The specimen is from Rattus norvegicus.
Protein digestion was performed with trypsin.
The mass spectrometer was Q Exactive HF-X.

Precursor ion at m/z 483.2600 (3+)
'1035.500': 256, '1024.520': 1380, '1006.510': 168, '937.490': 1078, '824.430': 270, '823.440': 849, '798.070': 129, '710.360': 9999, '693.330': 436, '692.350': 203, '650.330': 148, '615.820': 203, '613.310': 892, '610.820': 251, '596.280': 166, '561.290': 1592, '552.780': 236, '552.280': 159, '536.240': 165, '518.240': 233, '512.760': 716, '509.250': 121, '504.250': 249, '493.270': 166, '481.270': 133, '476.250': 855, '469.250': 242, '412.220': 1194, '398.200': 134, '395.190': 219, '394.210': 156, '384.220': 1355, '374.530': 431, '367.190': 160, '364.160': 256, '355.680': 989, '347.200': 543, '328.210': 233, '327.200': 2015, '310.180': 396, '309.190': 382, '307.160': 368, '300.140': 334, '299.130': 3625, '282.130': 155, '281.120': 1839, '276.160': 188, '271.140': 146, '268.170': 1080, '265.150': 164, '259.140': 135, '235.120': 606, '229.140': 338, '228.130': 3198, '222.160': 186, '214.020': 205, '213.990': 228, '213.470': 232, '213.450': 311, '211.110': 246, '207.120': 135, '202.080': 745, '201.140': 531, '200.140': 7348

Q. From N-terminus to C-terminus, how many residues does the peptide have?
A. Residues: 13.

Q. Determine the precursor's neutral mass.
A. 1446.758 Da, where the mass equals 3 times (m/z − 1.00728).

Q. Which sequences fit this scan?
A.
1. NLVPSNLPHEATR, 0.99

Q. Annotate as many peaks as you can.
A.
ion	m/z
y3	347.200
y4	476.250
y5	613.310
y5²⁺	307.160
y6	710.360
y6²⁺	355.680
y7	823.440
y7²⁺	412.220
y8	937.490
y8²⁺	469.250
y9	1024.520
y9²⁺	512.760
y10²⁺	561.290
y10³⁺	374.530
y11²⁺	610.820
b2	228.130
b3	327.200
y2-NH3	259.140
y5-NH3	596.280
y6-H2O	692.350
y6-NH3	693.330
y9-H2O	1006.510
y9-NH3²⁺	504.250
y10-H2O²⁺	552.280
y10-NH3²⁺	552.780
b2-NH3	211.110
b3-H2O	309.190
b3-NH3	310.180
b5-H2O	493.270
a2	200.140
int. PH	235.120
int. PHE	364.160